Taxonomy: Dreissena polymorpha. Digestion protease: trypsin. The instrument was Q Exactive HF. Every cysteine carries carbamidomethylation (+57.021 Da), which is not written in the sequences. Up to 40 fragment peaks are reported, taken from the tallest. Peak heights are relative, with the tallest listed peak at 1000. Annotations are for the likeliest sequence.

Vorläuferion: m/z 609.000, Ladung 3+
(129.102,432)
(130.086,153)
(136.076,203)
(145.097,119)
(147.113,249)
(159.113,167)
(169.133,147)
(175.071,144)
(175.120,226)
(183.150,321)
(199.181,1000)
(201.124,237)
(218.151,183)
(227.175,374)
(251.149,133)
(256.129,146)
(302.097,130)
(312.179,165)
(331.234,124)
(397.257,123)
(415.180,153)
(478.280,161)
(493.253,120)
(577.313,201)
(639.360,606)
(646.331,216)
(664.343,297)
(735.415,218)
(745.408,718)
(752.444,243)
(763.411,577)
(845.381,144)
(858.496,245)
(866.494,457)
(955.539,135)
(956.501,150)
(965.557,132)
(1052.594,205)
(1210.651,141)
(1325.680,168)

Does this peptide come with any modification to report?
None.

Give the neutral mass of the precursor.
The neutral mass is 1823.978 Da, from (m/z − 1.00728) × 3.

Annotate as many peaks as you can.
147.11 [y1 +K], 397.26 [y3 +HI], 639.36 [y6 +GAN], 752.44 [y7 +I], 866.49 [y8 +N], 965.56 [y9 +V], 1052.59 [y10 +S], 577.31 [y11++ +T], 1210.65 [y12 +G], 1325.68 [y13 +D], 227.18 [b2 +IL], 129.10 [y1-H2O], 130.09 [y1-NH3], 735.42 [y7-NH3], 199.18 [a2], 175.07 [int SS], 201.12 [int LS], 251.15 [int HI]

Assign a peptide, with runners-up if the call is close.
ILSSVDGTSVNIGANHIK
How sure: 99%